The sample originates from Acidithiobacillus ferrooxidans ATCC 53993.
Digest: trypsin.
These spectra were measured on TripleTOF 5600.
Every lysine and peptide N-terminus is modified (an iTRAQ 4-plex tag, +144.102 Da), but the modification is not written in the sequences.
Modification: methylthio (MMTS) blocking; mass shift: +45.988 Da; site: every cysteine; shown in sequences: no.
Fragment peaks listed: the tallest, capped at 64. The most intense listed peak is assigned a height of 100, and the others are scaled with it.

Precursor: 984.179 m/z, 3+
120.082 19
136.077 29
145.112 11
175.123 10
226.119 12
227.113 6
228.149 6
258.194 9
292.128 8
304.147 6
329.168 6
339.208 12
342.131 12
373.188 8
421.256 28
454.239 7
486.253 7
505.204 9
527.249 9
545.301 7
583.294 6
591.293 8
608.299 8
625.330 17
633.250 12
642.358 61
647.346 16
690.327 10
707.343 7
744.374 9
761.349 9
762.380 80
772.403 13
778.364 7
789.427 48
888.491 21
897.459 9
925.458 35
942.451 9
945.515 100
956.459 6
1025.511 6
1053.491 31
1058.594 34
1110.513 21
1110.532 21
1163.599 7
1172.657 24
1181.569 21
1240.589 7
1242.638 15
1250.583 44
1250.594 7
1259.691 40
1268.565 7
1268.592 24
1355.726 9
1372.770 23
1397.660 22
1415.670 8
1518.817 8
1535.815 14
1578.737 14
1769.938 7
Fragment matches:
545.301: y4
642.358: y5
789.427: y6
888.491: y7
945.515: y8
1058.594: y9
1172.657: y10
1259.691: y11
1372.770: y12
1535.815: y13
1769.938: y15
258.194: b1
421.256: b2
647.346: b4
762.380: b5
925.458: b6
1053.491: b7
1110.532: b8
1181.569: b9
1268.592: b10
1415.670: b11
1578.737: b12
625.330: y5-NH3
772.403: y6-NH3
1242.638: y11-NH3
1355.726: y12-NH3
1518.817: y13-NH3
744.374: b5-H2O
1250.583: b10-H2O
1397.660: b11-H2O
1025.511: a7
226.119: int. PQ
292.128: int. YQ
342.131: int. PED
373.188: int. FPQ
633.250: int. PEDYQ
120.082: Imm-F
136.077: Imm-Y
Candidates, best first:
  IYPEDYQGASFYLSNLGVFPQIER (confidence 0.99)
PTMs: only the fixed ones
Molecular formula: C135[13C]3H200N31[15N]O40
Monoisotopic mass: 2949.4671 Da
Intensity explained: 81%
Backbone bonds with an ion: 19 of 23
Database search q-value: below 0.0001
Protein: Dihydrolipoamide acetyltransferase component of pyruvate dehydrogenase complex (DN052_00385, A0A2W1KQM0)
Residues: 335-358
Order not shown by the fragments: P3-E4, Q21-R24